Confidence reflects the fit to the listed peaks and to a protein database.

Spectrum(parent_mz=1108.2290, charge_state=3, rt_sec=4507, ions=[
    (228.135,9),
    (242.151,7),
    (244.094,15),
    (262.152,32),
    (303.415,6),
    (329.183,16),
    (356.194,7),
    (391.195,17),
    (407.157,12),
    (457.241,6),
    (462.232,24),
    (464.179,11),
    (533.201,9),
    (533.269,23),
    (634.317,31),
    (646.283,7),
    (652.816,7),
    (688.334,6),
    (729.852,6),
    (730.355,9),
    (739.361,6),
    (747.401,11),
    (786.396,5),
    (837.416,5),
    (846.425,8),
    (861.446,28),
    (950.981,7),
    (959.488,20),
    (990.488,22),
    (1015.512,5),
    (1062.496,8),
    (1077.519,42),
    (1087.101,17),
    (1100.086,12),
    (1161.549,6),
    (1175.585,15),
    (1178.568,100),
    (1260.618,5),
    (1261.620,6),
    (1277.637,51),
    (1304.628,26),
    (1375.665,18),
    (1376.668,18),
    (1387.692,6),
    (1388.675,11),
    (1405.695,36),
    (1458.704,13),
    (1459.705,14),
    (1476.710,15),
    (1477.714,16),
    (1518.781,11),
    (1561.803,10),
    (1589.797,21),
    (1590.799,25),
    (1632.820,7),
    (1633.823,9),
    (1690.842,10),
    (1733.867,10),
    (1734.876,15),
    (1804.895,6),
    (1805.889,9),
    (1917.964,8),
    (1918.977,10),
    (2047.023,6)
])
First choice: (carb)-AEYGSLQNRLEATITNLQVTSENLTAAESR (0.65)
Fragment matches: 228.135 [int. NL], 242.151 [int. LQ], 244.094 [b2], 262.152 [y2], 329.183 [int. SLQ], 356.194 [int. LQN], 391.195 [y3], 407.157 [b3], 457.241 [int. TNLQ], 462.232 [y4], 464.179 [b4], 533.201 [b5-H2O], 533.269 [y5], 634.317 [y6], 646.283 [b6-H2O], 652.816 [b11(2+)], 688.334 [b12(2+)], 729.852 [b13-H2O(2+)], 730.355 [b13-H2O(2+) 13C], 747.401 [y7], 786.396 [b14-H2O(2+)], 837.416 [b15-NH3(2+)], 861.446 [y8], 950.981 [b17-NH3(2+)], 959.488 [b17(2+)], 990.488 [y9], 1062.496 [b9], 1077.519 [y10], 1161.549 [y11-NH3], 1175.585 [b10], 1178.568 [y11], 1260.618 [y12-NH3], 1261.620 [y12-NH3 13C], 1277.637 [y12], 1304.628 [b11], 1375.665 [b12], 1376.668 [b12 13C], 1387.692 [y13-H2O], 1388.675 [y13-NH3], 1405.695 [y13], 1458.704 [b13-H2O], 1459.705 [b13-H2O 13C], 1476.710 [b13], 1477.714 [b13 13C], 1518.781 [y14], 1561.803 [a14], 1589.797 [b14], 1590.799 [b14 13C], 1632.820 [y15], 1633.823 [y15 13C], 1690.842 [b15], 1733.867 [y16], 1734.876 [y16 13C], 1804.895 [b16], 1805.889 [b16 13C], 1917.964 [b17], 1918.977 [b17 13C]

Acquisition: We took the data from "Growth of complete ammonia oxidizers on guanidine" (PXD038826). Sampled organism(s): Candidatus Nitrospira inopinata. enzyme=trypsin. Spectra from Q Exactive HF, fragmentation method HCD.